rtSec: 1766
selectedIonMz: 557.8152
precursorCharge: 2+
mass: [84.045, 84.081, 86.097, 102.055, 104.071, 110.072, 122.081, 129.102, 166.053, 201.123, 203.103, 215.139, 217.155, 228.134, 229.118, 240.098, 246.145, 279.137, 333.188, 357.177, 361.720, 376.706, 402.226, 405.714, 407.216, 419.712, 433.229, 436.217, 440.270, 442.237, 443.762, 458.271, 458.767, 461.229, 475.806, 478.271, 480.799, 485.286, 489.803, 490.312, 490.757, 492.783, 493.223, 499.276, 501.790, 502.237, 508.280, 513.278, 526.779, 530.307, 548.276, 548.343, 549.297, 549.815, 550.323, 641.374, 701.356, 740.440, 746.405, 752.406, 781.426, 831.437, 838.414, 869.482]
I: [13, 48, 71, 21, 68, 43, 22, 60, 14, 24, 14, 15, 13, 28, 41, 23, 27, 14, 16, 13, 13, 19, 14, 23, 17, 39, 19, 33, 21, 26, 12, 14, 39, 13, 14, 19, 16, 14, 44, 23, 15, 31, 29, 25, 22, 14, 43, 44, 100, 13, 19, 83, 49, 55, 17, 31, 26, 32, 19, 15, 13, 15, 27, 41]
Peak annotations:
84.045,immonium E-H2O
84.081,immonium K-NH3
102.055,immonium E
228.134,y2-H2O
229.118,y2-NH3
246.145,y2
357.177,y3-H2O
361.720,b6-H2O 2+
485.286,a4
490.757,b8-NH3 2+
499.276,b8 2+
513.278,b4
549.297,p-NH3 2+
641.374,b5
740.440,b6
869.482,b7
ID: REQVKVEQV
Confidence in the match: confident
Precursor mass error: +1.5 ppm; Bonds covered: 5 of 8; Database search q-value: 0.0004; Protein match: Bromodomain-containing protein 1 (BRD1, O95696); Position in protein: 550-558

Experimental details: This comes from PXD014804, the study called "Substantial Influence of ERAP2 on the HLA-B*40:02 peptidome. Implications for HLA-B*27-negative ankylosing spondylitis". The sample is from Homo sapiens. HLA class I peptides immunopurified from 1x10^9 cells with W6/32 antibody, eluted with 1% TFA, 5 kDa filtered; Reprosil C18-Aqua capillary column, 180 min 7-40% acetonitrile gradient, Q Exactive Plus data-dependent MS/MS. Sample details: strain: HMy2.C1R transfected with HLA-B*40:02; material: B lymphoblastoid cells; extract: HLA class I-bound peptides (W6/32 immunoaffinity, acid elution). Data were acquired on peptides that had not been treated with a protease. Peptide fragmentation: HCD.